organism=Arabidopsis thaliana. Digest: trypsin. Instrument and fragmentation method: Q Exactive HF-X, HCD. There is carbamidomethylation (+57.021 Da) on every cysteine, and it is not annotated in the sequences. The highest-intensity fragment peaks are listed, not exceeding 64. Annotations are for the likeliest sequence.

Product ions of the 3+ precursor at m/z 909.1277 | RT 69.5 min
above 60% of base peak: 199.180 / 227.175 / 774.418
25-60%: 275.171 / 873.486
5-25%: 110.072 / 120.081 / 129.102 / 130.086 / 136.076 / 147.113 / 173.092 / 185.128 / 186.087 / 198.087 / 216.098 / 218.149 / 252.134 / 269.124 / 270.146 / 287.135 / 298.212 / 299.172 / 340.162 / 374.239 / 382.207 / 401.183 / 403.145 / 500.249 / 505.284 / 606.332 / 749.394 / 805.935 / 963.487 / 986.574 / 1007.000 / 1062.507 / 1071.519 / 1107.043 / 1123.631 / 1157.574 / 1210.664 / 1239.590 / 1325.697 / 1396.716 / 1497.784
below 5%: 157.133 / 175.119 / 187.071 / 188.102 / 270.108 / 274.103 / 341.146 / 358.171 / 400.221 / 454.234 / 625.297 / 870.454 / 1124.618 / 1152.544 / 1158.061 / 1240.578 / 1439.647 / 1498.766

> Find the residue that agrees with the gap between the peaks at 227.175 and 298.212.
Observed difference: 71.037. Matching residue: alanine (A). Residue mass: 71.037.

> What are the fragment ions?
ion	m/z
y8	774.418
a2	199.180
b2	227.175
y3	275.171
y9	873.486
NT internal	216.098
ANT internal	287.135
y20(2+)	1007.000
ANT-H2O internal	269.124
y1-H2O	129.102
y4	374.239
y10	986.574
y1	147.113
b3	298.212
AN internal	186.087
y21(2+)	1071.519
y19(2+)	963.487
imm H	110.072
y22(2+)	1107.043
y12	1210.664
y6	606.332
y15	1497.784
y5	505.284
y14	1396.716
y11	1123.631
y16(2+)	805.935
PATM internal	401.183
y13	1325.697
PAT-H2O internal	252.134
NT-H2O internal	198.087
LA internal	185.128
y15(2+)	749.394
y2	218.149
LAN internal	299.172
y1-NH3	130.086
TA internal	173.092
PAT internal	270.146
y21-H2O(2+)	1062.507
ESGE internal	403.145
y23(2+)	1157.574
ANTA internal	358.171
y17(2+)	870.454
LANT internal	400.221
NT-CO internal	188.102
GE internal	187.071
ESG internal	274.103
LA-CO internal	157.133

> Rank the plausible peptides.
ILANTAESGEELTADSHLVPATMVGAK
Match confidence: 0.99

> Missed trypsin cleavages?
No missed sites.

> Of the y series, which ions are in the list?
y1, y2, y3, y4, y5, y6, y8, y9, y10, y11, y12, y13, y14, y15, y16, y17, y19, y20, y21, y22 and y23.

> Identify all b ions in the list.
b2 and b3.